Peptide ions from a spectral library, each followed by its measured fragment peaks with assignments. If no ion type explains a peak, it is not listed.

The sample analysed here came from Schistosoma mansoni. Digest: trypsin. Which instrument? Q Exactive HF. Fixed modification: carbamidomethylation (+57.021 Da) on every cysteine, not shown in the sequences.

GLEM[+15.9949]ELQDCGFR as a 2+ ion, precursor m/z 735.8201
```text
539.239;100 <y4>
782.320;98 <y6>
895.406;90 <y7>
143.118;55 <a2>
1024.448;41 <y8>
175.118;35 <y1>
171.113;31 <b2>
1107.483;28 <y9-64>
654.265;26 <y5>
120.081;25 <imm. F>
300.154;18 <b3>
```
Posterior probability: 0.99

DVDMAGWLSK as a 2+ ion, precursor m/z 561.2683
```text
86.097;100 <imm. L/I>
187.107;51 <a2>
129.102;21 <y1-18>
347.228;19 <y3>
907.433;18 <y8>
84.081;15 <imm. K-17>
661.364;13 <y6>
147.112;12 <y1>
215.102;11 <b2>
159.091;7 <imm. W>
330.130;6 <b3>
```
Posterior probability: 0.99

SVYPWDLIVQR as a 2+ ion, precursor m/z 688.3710
```text
1026.568;100 <y8>
136.076;55 <imm. Y>
929.517;54 <y7>
743.439;49 <y6>
628.413;32 <y5>
159.113;27 <a2>
187.107;18 <b2>
399.166;16 <internal PWD>
175.119;15 <y1>
1189.642;11 <y9>
159.091;8 <imm. W>
515.328;8 <y4>
402.246;5 <y3>
512.249;5 <internal PWDL>
```
Posterior probability: 0.99

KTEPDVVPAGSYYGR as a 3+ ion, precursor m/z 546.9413
```text
870.409;100 <y8>
702.319;65 <y6>
773.356;56 <y7>
670.339;40 <b6>
769.407;18 <b7>
312.155;18 <internal PDV>
571.271;17 <b5>
175.119;15 <y1>
652.329;10 <b6-18>
136.076;7 <imm. Y>
642.346;6 <a6>
645.298;6 <y5>
359.192;6 <b3>
852.400;6 <y8-18>
232.140;6 <y2>
395.201;6 <y3>
435.709;5 <y8^2+>
558.266;5 <y4>
411.223;4 <internal PDVV>
```
Posterior probability: 0.99

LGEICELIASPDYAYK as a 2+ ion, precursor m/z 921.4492
```text
914.425;100 <y8>
1027.507;81 <y9>
756.356;62 <y6>
300.154;57 <b3>
843.386;53 <y7>
1140.589;47 <y10>
403.163;36 <internal EIC>
1429.674;31 <y12>
544.275;24 <y4>
1269.627;15 <y11>
310.175;11 <y2>
381.212;9 <y3>
```
Posterior probability: 0.99